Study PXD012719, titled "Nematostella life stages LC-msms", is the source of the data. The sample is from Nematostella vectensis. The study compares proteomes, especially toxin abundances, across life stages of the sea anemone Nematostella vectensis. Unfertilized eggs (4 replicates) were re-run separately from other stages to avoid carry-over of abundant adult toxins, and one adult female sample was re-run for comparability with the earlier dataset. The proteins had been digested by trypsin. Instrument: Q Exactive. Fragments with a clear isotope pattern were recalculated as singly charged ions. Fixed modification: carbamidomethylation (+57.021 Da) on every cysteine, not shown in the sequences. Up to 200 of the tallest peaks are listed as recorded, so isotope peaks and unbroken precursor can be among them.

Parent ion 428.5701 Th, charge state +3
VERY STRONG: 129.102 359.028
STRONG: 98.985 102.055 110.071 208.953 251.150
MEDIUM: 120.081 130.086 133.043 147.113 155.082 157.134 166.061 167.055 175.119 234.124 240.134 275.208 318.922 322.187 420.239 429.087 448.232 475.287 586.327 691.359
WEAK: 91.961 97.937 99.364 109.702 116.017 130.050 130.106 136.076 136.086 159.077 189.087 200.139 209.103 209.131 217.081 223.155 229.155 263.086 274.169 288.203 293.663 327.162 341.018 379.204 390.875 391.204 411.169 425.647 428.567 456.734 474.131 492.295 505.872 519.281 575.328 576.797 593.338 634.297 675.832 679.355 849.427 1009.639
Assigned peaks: 102.06 imm. E; 110.07 imm. H; 129.10 y1-H2O; 130.09 y1-NH3; 130.11 y1-H2O M+1; 147.11 y1; 209.13 b4-H2O++; 223.16 a2; 251.15 b2; 275.21 y2; 293.66 y5-H2O++; 322.19 b3; 390.88 y11+++; 428.57 parent+++; 475.29 y4; 492.30 b5; 575.33 b6-H2O; 576.80 y11-H2O++; 586.33 y5-H2O; 593.34 b6; 691.36 y6; 849.43 y8
Peptide call: LHAIGTSEAEKK
Reliability: 99%
Error: +0.3 ppm | Intensity explained: 43% | Backbone bonds with an ion: 9 of 11 | From protein: FYVE zinc finger domain-containing protein (NEMVEDRAFT_v1g208190, A7S7Z7) | Species: Nematostella vectensis | Observed mass: 1282.688 Da | Stretches of unproven order: S7-E8, A9-E10